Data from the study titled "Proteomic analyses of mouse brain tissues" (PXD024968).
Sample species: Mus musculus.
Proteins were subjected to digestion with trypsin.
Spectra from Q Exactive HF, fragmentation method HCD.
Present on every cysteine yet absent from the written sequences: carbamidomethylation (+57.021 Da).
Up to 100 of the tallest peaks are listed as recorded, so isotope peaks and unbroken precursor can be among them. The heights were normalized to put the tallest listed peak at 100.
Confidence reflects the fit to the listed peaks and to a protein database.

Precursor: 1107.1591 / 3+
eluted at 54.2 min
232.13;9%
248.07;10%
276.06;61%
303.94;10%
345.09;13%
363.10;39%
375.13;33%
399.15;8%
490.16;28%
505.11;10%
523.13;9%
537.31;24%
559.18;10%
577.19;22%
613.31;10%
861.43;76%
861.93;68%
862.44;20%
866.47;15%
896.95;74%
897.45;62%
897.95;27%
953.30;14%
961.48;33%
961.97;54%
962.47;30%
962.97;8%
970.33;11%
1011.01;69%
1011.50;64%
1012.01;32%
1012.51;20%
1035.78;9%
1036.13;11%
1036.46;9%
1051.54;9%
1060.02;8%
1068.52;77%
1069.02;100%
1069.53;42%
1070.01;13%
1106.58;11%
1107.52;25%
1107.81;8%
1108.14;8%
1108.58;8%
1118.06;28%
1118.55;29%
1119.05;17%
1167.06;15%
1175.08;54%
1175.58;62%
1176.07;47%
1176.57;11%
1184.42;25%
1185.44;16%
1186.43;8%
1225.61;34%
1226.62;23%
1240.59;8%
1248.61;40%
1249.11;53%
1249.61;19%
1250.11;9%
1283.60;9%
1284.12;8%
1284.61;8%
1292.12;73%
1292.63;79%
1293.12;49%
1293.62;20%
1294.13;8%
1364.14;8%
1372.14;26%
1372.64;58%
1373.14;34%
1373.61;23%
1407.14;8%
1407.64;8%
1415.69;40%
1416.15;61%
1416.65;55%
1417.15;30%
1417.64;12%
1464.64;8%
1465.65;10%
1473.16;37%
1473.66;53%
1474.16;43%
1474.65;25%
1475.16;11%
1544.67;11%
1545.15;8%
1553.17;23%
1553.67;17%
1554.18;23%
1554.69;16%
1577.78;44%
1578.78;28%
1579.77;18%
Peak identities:
  537.31 y4
  866.47 y7
  1051.54 y9
  1225.61 y11
  613.31 y11^2+
  861.43 y15^2+
  896.95 y16^2+
  961.48 y17^2+
  1011.01 y18^2+
  1068.52 y19^2+
  1118.06 y20^2+
  1175.08 y21^2+
  1248.61 y22^2+
  1292.12 y23^2+
  1372.14 y24^2+
  1473.16 y26^2+
  1553.17 y27^2+
  375.13 b3
  490.16 b4
  577.19 b5
  1184.42 b10
  1060.02 y19-17^2+
  1283.60 y23-17^2+
  1407.14 y25-17^2+
  1464.64 y26-17^2+
  1544.67 y27-17^2+
  559.18 b5-18
  953.30 b8-18
  248.07 int SC
  276.06 int CD
  345.09 int CDS-18
  363.10 int CDS
  523.13 int CDSC
  861.93 y15^2+ 13C
  862.44 y15^2+ 13C2
  897.45 y16^2+ 13C
  897.95 y16^2+ 13C2
  961.97 y17^2+ 13C
  962.47 y17^2+ 13C2
  962.97 y17^2+ 13C3
  1011.50 y18^2+ 13C
  1012.01 y18^2+ 13C2
  1012.51 y18^2+ 13C3
  1069.02 y19^2+ 13C
  1069.53 y19^2+ 13C2
  1118.55 y20^2+ 13C
  1119.05 y20^2+ 13C2
  1175.58 y21^2+ 13C
  1176.07 y21^2+ 13C2
  1176.57 y21^2+ 13C3
  1226.62 y11 13C
  1249.11 y22^2+ 13C
  1249.61 y22^2+ 13C2
  1250.11 y22^2+ 13C3
  1292.63 y23^2+ 13C
  1293.12 y23^2+ 13C2
  1293.62 y23^2+ 13C3
  1372.64 y24^2+ 13C
  1373.14 y24^2+ 13C2
  1407.64 y25-17^2+ 13C
  1473.66 y26^2+ 13C
  1474.16 y26^2+ 13C2
  1474.65 y26^2+ 13C3
  1553.67 y27^2+ 13C
  1554.18 y27^2+ 13C2
  1554.69 y27^2+ 13C3
Top hit: DVCDSCSFNVDVEAPRQDSSGQSLESFKR - almost certain, 99%
Mods: only the fixed ones
Formula: C135H211N41O53S2
Monoisotopic mass: 3318.4517 Da
Mass error: +1.1 ppm
Backbone bonds with an ion: 17 of 28
Protein's organism: Mus musculus
Residues the ladder does not order: D1-V2, P15-D18, G21-Q22, S23-E25, S26-R29